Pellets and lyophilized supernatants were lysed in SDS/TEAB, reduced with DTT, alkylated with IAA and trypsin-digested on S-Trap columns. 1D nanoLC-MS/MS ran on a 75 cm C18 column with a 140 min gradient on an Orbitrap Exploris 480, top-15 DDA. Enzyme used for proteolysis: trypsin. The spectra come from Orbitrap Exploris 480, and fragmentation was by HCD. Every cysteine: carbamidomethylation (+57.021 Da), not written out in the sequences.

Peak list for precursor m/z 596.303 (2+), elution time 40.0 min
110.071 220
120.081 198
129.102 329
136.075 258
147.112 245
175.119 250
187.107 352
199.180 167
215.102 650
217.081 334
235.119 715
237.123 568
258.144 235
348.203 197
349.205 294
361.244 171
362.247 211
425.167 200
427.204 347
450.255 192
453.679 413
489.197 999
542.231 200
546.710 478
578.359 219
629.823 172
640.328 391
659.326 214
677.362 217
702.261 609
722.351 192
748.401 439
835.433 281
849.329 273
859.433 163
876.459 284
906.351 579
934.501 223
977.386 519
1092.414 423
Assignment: TDVQAVMDGKK
Match probability: 90%
Modifications: none; Chemical formula: C49H86N14O18S; Calculated monoisotopic mass: 1190.5965 Da; Precursor neutral mass: 1190.591 Da; Order not shown by the fragments: T1-D2, V6-K10
Fragment matches:
y1-H2O	129.102
y1	147.112
b2	217.081
y6	677.362
y7	748.401
y8-NH3	859.433
y8	876.459
Probably co-isolated: TGVVLSNKMDK (2+, m/z 596.32): b3 258.144, y6 722.351, y7 835.433, y8 934.501